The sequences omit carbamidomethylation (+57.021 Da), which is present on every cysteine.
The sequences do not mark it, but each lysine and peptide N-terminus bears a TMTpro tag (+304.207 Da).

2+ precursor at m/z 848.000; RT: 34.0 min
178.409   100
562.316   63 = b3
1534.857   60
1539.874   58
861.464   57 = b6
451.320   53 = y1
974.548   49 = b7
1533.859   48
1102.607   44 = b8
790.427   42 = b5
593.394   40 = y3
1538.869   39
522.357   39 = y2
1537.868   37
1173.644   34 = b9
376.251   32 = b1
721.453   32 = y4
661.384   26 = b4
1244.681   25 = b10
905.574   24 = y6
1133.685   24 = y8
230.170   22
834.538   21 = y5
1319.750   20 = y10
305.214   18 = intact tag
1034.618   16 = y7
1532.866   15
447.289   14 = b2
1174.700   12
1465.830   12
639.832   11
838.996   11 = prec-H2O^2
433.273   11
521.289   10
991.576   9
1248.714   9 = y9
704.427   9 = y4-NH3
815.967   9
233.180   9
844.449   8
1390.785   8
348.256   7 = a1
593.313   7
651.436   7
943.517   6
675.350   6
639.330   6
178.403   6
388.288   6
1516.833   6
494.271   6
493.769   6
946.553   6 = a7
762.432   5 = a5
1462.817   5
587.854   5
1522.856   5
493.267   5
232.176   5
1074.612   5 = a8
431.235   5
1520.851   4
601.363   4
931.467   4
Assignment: AADVEALQAAK (99%)
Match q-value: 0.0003 | From protein: Nucleoprotein TPR (TPR, P12270) | Protein positions: 1090-1100 | Species: Homo sapiens | Cleavage: one end was not made by the enzyme

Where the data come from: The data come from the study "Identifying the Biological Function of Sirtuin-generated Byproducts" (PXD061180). The sample was prepared from Homo sapiens. Recorded for this sample: strain: HCT116; material: cell lysate; extract: soluble fraction after 48-58 °C heat gradient; multiplexed treatments: water control, O-acetyl-ADP-ribose, ADP-ribose, nicotinamide, NAD, AMP (1 mM each). The digestion used trypsin. Instrument: Orbitrap Fusion Lumos; fragmentation: HCD.